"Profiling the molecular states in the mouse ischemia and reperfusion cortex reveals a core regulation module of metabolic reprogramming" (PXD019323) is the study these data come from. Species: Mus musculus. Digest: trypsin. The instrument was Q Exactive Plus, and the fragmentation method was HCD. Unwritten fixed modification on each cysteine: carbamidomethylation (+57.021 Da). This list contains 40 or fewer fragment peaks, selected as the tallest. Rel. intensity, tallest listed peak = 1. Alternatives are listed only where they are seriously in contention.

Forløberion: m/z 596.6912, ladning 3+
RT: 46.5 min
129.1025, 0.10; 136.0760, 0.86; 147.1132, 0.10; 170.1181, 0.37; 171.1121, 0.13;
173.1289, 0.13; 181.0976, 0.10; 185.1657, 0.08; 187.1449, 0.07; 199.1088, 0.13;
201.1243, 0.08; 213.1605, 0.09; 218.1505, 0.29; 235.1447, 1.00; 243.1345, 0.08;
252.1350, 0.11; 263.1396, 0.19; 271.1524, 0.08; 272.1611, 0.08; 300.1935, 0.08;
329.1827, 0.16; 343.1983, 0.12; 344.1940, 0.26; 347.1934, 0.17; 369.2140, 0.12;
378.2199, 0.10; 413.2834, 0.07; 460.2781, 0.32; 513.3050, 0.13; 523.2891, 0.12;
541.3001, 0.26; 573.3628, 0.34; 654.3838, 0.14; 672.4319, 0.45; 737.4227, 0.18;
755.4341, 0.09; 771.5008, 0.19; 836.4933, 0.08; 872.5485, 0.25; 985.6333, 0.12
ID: YVPTAGK[hydroxyisobutyryl]LTVVILEAK (probable, 90%)
Monoisotopic mass: 1787.0444 Da | Mass error: +4.1 ppm | Matched intensity: 77% | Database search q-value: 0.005 | Protein: Synaptotagmin-1 (Syt1, P46096) | Organism: Mus musculus | Measured neutral mass: 1787.052 Da
Peak labels: 235.1447: a2 | 136.0760: immonium Y | 672.4319: y6 | 573.3628: y5 | 460.2781: y4 | 218.1505: y2 | 541.3001: int(PTAGK[hydroxyisobutyryl]) | 872.5485: y8 | 263.1396: b2 | 771.5008: y7 | 347.1934: y3 | 329.1827: y3-18 | 654.3838: int(PTAGK[hydroxyisobutyryl]L) | 171.1121: int(PT-28) | 199.1088: int(PT) | 369.2140: int(VPTA) | 343.1983: int(AGK[hydroxyisobutyryl]) | 985.6333: y9 | 147.1132: y1 | 181.0976: int(PT-18) | 129.1025: y1-18 | 213.1605: int(VI) | 201.1243: y2-17 | 243.1345: int(LE) | 185.1657: int(VI-28) | 272.1611: int(GK[hydroxyisobutyryl]) | 300.1935: int(TVV)